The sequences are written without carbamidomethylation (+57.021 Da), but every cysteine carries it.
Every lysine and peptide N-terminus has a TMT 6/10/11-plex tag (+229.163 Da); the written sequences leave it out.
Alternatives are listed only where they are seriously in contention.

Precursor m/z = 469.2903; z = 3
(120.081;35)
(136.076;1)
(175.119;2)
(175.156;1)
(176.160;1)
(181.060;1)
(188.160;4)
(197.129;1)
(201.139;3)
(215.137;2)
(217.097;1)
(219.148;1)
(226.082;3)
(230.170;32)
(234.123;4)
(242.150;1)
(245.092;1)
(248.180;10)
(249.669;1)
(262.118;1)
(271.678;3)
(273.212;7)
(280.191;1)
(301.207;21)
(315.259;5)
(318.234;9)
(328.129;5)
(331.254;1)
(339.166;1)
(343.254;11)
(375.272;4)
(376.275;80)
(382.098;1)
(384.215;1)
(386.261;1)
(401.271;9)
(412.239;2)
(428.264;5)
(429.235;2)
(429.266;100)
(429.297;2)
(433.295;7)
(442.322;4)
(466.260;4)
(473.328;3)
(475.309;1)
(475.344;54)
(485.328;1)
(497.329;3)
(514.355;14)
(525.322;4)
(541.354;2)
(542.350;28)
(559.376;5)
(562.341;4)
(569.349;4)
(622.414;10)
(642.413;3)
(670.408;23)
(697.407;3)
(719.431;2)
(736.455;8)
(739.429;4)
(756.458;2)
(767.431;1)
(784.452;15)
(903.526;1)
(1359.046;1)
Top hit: AQLQNFVK 0.99
PTMs: only the fixed ones; Error: -0.3 ppm; Backbone bonds with an ion: 7 of 7; Source protein: Arf-GAP with coiled-coil, ANK repeat and PH domain-containing protein 2 (ACAP2, Q15057); Protein positions: 107-114; Order taken from the database: none
Ions assigned:
120.08  Imm-F
230.17  cleaved tag
234.12  internal-NF-28
242.15  internal-QL
262.12  internal-NF
273.21  a1
301.21  b1
376.28  y1
401.27  a2
412.24  b2-17
429.27  b2
475.34  y2
514.36  a3
525.32  b3-17
542.35  b3
622.41  y3
642.41  a4
670.41  b4
719.43  y4-17
736.46  y4
756.46  a5
767.43  b5-17
784.45  b5

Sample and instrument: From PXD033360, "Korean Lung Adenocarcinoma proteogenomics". Taxonomy: Homo sapiens. Conditions of this sample: material: lung tissue; clinical group: never-smoker lung adenocarcinoma without EGFR or ALK alteration; extract: tryptic peptides, high-pH reversed-phase fraction, global proteome; fraction: 18. Enzymatic digestion was performed using trypsin. The peptide ions were fragmented by HCD; the mass spectrometer was Q Exactive.